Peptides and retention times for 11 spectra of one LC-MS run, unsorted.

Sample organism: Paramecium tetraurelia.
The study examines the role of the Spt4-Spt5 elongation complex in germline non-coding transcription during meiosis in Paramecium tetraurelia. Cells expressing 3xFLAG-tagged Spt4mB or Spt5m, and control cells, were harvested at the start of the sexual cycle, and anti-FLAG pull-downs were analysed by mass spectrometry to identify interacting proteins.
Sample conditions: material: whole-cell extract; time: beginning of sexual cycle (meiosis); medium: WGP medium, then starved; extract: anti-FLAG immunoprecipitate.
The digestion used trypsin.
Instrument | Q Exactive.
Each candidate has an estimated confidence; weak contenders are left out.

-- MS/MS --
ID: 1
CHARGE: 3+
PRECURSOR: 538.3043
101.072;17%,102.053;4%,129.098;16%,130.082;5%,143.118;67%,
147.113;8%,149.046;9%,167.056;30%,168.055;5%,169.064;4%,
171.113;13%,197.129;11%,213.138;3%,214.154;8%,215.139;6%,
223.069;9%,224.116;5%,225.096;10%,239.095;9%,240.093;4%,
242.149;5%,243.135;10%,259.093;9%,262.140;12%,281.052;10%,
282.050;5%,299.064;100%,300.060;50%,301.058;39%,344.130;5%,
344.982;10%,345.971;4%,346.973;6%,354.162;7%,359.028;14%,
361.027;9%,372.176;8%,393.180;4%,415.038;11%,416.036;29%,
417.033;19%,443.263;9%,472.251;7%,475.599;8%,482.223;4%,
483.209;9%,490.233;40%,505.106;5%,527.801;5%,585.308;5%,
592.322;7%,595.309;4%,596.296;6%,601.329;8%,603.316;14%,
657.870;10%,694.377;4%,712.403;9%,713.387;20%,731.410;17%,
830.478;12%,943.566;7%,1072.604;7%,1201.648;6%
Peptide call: GLQLEELVKLPMDK
Assignment confidence: 0.99
Interpreted peaks: a2 = 143.12, y4 = 490.23, y12-NH3^2+ = 713.39, Q immonium = 101.07, y6 = 731.41, y5 = 603.32, b2 = 171.11, y2 = 262.14, y7 = 830.48, y11^2+ = 657.87, y10^2+ = 601.33, y1 = 147.11, internal LEE = 372.18, y8 = 943.57, y9 = 1072.60, y10-H2O^2+ = 592.32, y10 = 1201.65, internal PMD = 344.13, y5-H2O = 585.31, y9-H2O^2+ = 527.80, y3 = 393.18
RT: 109.9 min

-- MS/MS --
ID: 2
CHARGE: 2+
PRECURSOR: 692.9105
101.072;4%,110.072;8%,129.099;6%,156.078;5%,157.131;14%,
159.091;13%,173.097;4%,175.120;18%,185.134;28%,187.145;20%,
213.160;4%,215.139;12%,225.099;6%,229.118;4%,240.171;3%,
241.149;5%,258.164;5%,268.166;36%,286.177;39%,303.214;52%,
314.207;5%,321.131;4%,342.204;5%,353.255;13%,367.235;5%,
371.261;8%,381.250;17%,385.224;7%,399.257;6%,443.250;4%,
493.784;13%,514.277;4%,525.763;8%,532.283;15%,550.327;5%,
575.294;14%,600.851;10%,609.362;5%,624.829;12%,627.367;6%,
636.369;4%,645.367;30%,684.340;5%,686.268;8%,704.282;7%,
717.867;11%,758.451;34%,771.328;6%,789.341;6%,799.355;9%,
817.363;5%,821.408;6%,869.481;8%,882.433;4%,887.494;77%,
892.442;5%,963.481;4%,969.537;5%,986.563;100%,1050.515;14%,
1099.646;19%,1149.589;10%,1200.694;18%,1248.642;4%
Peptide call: LATIVEILNDKR
Assignment confidence: 0.99
Interpreted peaks: y8 = 986.56, y7 = 887.49, y2 = 303.21, b3 = 286.18, b3-H2O = 268.17, y6 = 758.45, y5 = 645.37, internal TI-CO = 187.15, y9 = 1099.65, y10 = 1200.69, y1 = 175.12, b4-H2O = 381.25, y4 = 532.28, a2 = 157.13, y8^2+ = 493.78, internal TI = 215.14, y10^2+ = 600.85, y7-H2O = 869.48, b6 = 627.37, b4 = 399.26, y8-NH3 = 969.54, internal IVE = 342.20, b6-H2O = 609.36, internal TIV = 314.21, y9^2+ = 550.33, y11^2+ = 636.37, internal VE = 229.12, internal IV = 213.16, internal TIVE = 443.25, y4-H2O = 514.28
RT: 94.8 min

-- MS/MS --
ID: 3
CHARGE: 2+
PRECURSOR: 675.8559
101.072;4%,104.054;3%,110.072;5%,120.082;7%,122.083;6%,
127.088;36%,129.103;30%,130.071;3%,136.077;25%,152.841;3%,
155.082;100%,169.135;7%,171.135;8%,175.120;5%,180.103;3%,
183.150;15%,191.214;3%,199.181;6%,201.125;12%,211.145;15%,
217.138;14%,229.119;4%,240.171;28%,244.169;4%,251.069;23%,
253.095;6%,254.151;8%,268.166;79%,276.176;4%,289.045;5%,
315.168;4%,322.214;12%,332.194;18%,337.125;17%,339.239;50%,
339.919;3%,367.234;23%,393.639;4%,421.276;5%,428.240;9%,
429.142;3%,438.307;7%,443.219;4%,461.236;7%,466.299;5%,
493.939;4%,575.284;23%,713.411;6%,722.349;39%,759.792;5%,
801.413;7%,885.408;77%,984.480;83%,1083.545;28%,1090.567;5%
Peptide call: GPLVVYFNENAK
Assignment confidence: 0.99
Interpreted peaks: b2 = 155.08, y8 = 984.48, b3 = 268.17, y7 = 885.41, a4 = 339.24, y6 = 722.35, a2 = 127.09, y1-H2O = 129.10, a3 = 240.17, y9 = 1083.55, Y immonium = 136.08, b4 = 367.23, y5 = 575.28, y3 = 332.19, internal PL = 211.15, internal PL-CO = 183.15, y2-NH3 = 201.13, F immonium = 120.08, y4 = 461.24, a5 = 438.31, b5 = 466.30, y3-NH3 = 315.17
RT: 82.5 min

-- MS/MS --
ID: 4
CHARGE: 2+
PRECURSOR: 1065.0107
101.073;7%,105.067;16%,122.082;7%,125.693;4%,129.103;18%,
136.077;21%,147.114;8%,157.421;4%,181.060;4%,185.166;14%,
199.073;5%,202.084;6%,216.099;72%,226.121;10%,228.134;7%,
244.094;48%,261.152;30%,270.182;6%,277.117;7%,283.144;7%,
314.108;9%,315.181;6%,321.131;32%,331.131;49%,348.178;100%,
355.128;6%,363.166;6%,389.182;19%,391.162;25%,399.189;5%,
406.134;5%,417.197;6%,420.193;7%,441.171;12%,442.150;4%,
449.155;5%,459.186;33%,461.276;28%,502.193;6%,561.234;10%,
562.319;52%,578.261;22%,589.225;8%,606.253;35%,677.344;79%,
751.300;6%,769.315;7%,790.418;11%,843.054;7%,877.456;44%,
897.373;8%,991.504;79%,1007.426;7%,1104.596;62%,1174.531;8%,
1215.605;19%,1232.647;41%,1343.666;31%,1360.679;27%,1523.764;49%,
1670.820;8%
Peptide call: SQDQFYQQLNSIDTLSNK
Assignment confidence: 0.99
Interpreted peaks: y6 = 677.34, y9 = 991.50, b2 = 216.10, y10 = 1104.60, y5 = 562.32, b3 = 331.13, y13 = 1523.76, internal QD = 244.09, y8 = 877.46, y11 = 1232.65, b5 = 606.25, b4 = 459.19, y12-NH3 = 1343.67, y2 = 261.15, y4 = 461.28, internal DQF = 391.16, Y immonium = 136.08, y11-NH3 = 1215.61, y1-H2O = 129.10, b4-H2O = 441.17, y7 = 790.42, y1 = 147.11, b5-NH3 = 589.23, b7 = 897.37, y14 = 1670.82, internal LN = 228.13, b8-H2O = 1007.43, b6 = 769.32, internal SIDT = 417.20, internal NS = 202.08, b6-H2O = 751.30, b2-NH3 = 199.07, b4-NH3 = 442.15
RT: 95.0 min

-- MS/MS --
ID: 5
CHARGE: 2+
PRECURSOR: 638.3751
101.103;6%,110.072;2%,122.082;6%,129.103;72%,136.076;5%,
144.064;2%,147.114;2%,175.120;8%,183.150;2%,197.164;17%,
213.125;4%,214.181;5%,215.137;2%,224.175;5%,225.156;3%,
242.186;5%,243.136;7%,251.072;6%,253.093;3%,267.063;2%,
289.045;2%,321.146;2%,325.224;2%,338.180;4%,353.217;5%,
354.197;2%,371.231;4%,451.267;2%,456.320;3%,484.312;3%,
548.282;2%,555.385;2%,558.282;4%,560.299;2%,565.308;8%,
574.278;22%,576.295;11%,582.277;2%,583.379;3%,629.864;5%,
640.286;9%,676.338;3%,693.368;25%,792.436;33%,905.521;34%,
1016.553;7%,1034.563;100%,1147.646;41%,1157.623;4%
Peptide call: KIELVQNLYR
Assignment confidence: 0.99
Interpreted peaks: y8 = 1034.56, y9 = 1147.65, y7 = 905.52, y6 = 792.44, y5 = 693.37, y1 = 175.12, y4 = 565.31, internal IE = 243.14, y8-H2O = 1016.55, b2 = 242.19, Y immonium = 136.08, parent-NH3^2+ = 629.86, b3-H2O = 353.22, b2-H2O = 224.18, b3 = 371.23, y2 = 338.18, b4 = 484.31, b5 = 583.38, a4 = 456.32, y5-NH3 = 676.34, y3 = 451.27, a5 = 555.39, internal IE-CO = 215.14, y4-NH3 = 548.28
RT: 72.1 min

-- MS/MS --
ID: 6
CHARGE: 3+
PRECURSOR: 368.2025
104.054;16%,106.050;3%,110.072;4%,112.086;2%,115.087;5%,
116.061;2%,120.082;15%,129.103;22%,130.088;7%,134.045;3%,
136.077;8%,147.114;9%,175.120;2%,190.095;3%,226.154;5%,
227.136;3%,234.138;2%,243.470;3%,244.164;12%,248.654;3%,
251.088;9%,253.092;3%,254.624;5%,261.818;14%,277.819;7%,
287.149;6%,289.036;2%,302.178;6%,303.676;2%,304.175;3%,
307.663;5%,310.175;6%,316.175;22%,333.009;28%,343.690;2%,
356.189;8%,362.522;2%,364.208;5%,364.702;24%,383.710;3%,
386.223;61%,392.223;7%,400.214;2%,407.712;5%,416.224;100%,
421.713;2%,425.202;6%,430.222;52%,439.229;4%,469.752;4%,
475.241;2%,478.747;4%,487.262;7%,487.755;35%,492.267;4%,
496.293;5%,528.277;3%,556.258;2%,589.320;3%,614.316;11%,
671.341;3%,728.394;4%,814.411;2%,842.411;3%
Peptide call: FRGNRPMPK
Assignment confidence: 0.99
Interpreted peaks: b7^2+ = 430.22, b6^2+ = 364.70, b5^2+ = 316.18, y1-H2O = 129.10, M immonium = 104.05, F immonium = 120.08, y2 = 244.16, b5-NH3 = 614.32, y1 = 147.11, b6-NH3^2+ = 356.19, y1-NH3 = 130.09, b2-NH3 = 287.15, b5-NH3^2+ = 307.66, y2-H2O = 226.15, b6 = 728.39, y8-NH3^2+ = 469.75, b8^2+ = 478.75, b2 = 304.18, y2-NH3 = 227.14, b7-NH3 = 842.41, R-NH3 immonium = 112.09, b4 = 475.24, parent-NH3^3+ = 362.52, y7^2+ = 400.21, b7-NH3^2+ = 421.71
RT: 24.9 min

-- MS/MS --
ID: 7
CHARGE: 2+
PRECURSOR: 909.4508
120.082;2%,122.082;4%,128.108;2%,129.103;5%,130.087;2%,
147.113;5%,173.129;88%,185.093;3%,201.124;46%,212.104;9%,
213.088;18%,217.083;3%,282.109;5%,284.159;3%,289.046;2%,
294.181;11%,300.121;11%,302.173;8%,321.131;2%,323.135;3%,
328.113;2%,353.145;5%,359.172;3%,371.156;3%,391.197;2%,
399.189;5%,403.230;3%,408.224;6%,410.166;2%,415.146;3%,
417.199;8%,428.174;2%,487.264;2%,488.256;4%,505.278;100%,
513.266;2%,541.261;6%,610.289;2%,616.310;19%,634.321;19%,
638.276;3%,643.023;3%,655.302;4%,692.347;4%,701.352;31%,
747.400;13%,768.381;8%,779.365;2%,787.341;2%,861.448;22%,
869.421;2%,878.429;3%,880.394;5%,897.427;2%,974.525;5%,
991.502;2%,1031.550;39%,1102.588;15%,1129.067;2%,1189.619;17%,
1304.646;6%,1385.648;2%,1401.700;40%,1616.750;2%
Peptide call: SITDPDSAGLNIEPNFK
Assignment confidence: 0.99
Interpreted peaks: y4 = 505.28, a2 = 173.13, b2 = 201.12, y13 = 1401.70, y9 = 1031.55, y13^2+ = 701.35, y7 = 861.45, y5-H2O = 616.31, y5 = 634.32, internal DP = 213.09, y11 = 1189.62, y10 = 1102.59, y6 = 747.40, internal PDS = 300.12, y2 = 294.18, internal PN = 212.10, b4 = 417.20, b3 = 302.17, y12 = 1304.65, internal PDSAGL = 541.26, y3 = 408.22, b4-H2O = 399.19, y1-H2O = 129.10, internal PDS-H2O = 282.11, y1 = 147.11, y8 = 974.53, y13-H2O^2+ = 692.35, y4-NH3 = 488.26, internal PNF = 359.17, internal PDSA = 371.16, internal DP-CO = 185.09, b3-H2O = 284.16, internal DPDS = 415.15, internal TD = 217.08, y3-NH3 = 391.20, y1-NH3 = 130.09, b8 = 787.34, internal DPD = 328.11, internal PDSAG = 428.17, y4-H2O = 487.26, F immonium = 120.08
RT: 87.5 min

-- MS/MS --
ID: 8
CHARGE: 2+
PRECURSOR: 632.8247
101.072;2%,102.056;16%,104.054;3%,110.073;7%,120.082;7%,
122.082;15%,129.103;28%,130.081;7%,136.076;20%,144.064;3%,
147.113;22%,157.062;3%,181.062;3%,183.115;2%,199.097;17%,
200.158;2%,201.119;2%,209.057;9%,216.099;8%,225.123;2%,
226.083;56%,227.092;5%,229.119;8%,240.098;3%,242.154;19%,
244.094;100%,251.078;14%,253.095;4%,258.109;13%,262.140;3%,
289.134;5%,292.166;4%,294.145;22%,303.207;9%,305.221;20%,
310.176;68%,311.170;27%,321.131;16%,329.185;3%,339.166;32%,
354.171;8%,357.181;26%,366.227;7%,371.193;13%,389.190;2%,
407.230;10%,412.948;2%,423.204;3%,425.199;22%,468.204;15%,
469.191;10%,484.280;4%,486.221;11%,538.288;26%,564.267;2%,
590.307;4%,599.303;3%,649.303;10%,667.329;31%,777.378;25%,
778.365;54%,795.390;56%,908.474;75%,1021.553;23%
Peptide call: ENIIQELDYK
Assignment confidence: 0.99
Interpreted peaks: b2 = 244.09, y7 = 908.47, y2 = 310.18, b2-H2O = 226.08, y6 = 795.39, y6-NH3 = 778.37, b3-H2O = 339.17, y5 = 667.33, y1-H2O = 129.10, b3 = 357.18, y4 = 538.29, y6-H2O = 777.38, y8 = 1021.55, y3 = 425.20, y1 = 147.11, Y immonium = 136.08, a1 = 102.06, internal IQE = 371.19, internal QE = 258.11, internal QELD = 486.22, a2 = 216.10, internal LD = 229.12, y2-H2O = 292.17, internal IIQE = 484.28, a3 = 329.19, internal QE-H2O = 240.10, y6-H2O^2+ = 389.19, Q immonium = 101.07
RT: 89.7 min

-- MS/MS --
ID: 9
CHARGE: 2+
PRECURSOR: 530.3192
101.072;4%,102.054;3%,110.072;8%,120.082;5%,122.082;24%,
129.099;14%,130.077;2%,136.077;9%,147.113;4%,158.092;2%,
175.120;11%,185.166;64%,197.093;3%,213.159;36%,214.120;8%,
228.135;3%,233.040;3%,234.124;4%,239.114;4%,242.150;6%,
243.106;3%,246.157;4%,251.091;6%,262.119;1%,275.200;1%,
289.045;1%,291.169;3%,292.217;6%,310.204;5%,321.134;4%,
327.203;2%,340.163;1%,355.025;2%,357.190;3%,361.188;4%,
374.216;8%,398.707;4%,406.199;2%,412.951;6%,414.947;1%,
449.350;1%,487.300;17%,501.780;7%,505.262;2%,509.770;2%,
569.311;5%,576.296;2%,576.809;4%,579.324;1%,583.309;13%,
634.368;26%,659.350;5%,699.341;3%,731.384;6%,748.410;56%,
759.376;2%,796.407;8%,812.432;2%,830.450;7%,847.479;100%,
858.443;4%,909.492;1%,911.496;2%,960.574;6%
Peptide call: VIVNFLQAR
Assignment confidence: 0.99
Interpreted peaks: y7 = 847.48, a2 = 185.17, y6 = 748.41, b2 = 213.16, y5 = 634.37, y4 = 487.30, y1 = 175.12, internal VN = 214.12, y3 = 374.22, y7-NH3 = 830.45, y6-NH3 = 731.38, internal LQ = 242.15, y8 = 960.57, F immonium = 120.08, Q immonium = 101.07, internal VNF = 361.19, internal NF-CO = 234.12, y2 = 246.16, y3-NH3 = 357.19, internal IVN = 327.20, y1-NH3 = 158.09, internal NF = 262.12
RT: 87.7 min

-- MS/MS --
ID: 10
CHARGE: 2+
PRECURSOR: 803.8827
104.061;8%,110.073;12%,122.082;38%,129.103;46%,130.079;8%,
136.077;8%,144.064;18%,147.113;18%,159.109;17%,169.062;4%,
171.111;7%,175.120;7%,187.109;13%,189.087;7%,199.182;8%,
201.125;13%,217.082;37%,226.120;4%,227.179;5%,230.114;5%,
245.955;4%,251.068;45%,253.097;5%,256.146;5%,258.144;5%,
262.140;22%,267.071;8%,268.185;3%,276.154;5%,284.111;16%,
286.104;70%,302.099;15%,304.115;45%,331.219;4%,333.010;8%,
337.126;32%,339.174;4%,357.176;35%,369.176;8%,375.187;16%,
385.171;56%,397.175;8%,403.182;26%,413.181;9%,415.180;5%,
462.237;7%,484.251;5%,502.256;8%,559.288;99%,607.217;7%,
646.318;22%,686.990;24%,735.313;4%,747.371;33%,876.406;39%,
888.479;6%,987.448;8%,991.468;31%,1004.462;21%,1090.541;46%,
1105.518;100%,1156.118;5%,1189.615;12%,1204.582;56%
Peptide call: TDSVVTQETSPWEK
Assignment confidence: 0.99
Interpreted peaks: y9 = 1105.52, y4 = 559.29, b3-H2O = 286.10, b4-H2O = 385.17, y10 = 1204.58, y1-H2O = 129.10, b3 = 304.12, y7 = 876.41, b2 = 217.08, y6 = 747.37, b4 = 403.18, y5 = 646.32, y8 = 1004.46, y1 = 147.11, a4 = 375.19, internal VT = 201.13, internal SV = 187.11, internal PWE = 413.18, y8-NH3 = 987.45, b5 = 502.26, a2 = 189.09, y3 = 462.24, internal TQ = 230.11, y2 = 276.15, y2-H2O = 258.14, internal ETSP = 415.18
RT: 62.8 min

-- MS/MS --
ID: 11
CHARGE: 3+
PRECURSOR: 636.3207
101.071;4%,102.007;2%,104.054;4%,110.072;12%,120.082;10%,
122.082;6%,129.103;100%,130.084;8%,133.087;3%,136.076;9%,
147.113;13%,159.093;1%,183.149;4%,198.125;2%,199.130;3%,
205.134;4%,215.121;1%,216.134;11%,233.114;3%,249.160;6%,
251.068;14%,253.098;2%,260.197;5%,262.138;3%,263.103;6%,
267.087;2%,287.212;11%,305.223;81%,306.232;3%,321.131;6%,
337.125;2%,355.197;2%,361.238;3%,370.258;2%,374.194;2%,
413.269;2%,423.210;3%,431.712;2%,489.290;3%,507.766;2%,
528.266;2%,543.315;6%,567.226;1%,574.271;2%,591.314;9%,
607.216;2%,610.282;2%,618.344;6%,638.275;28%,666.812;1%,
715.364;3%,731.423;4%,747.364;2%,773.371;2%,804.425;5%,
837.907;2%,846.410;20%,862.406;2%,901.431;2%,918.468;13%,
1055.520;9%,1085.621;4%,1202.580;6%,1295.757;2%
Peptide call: SKFDVQFHNWEQTLK
Assignment confidence: 0.99
Interpreted peaks: y1-H2O = 129.10, y13^2+ = 846.41, y1 = 147.11, y7 = 918.47, H immonium = 110.07, b2 = 216.13, F immonium = 120.08, y8 = 1055.52, y9 = 1202.58, y5 = 618.34, y6 = 804.43, y2 = 260.20, Q immonium = 101.07, y11^2+ = 715.36, b2-H2O = 198.13, y8^2+ = 528.27, y7-NH3 = 901.43, y13-NH3^2+ = 837.91, W immonium = 159.09, internal HNWE = 567.23
RT: 88.7 min